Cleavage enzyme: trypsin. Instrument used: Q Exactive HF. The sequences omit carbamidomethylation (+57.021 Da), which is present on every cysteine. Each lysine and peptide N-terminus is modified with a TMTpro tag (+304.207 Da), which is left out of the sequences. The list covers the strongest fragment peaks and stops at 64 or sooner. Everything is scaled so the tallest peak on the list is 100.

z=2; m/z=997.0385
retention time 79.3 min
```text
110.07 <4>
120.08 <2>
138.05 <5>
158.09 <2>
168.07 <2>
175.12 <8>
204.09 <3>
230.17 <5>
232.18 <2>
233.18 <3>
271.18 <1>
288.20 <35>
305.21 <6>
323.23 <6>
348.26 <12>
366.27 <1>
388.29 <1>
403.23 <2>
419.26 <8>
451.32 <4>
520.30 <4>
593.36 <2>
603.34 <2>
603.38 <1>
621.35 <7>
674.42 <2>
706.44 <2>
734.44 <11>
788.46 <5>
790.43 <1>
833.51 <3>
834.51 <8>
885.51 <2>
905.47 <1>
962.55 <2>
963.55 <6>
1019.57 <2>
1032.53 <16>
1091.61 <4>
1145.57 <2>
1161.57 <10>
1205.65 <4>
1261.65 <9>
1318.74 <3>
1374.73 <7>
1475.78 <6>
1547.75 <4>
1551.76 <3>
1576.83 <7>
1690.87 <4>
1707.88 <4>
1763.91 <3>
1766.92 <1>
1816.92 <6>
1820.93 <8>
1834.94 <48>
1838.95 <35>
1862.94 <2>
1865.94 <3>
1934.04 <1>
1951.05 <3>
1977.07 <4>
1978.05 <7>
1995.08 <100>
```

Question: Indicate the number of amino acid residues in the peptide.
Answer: Residue count: 15.

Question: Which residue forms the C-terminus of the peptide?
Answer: The residue is arginine (R).

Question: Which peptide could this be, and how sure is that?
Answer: NTTLVEGANLCLDLR
P(correct): 99%
Alternative assignments: nothing close

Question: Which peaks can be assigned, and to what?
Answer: y1 (175.12), y2 (288.20), y3 (403.23), b1 (419.26), b2 (520.30), b3 (621.35), b4 (734.44), b5 (833.51), b6 (962.55), b7 (1019.57), y1-17 (158.09), y2-17 (271.18), b3-18 (603.34), a3 (593.36), a4 (706.44), cleaved tag (305.21)

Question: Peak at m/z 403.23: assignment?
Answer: It is y3 at m/z 403.23: the last 3 residues (DLR), charge 1+.

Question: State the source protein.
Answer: Neuronal membrane glycoprotein M6-a (Gpm6a, Q812E9), residues 164 to 178.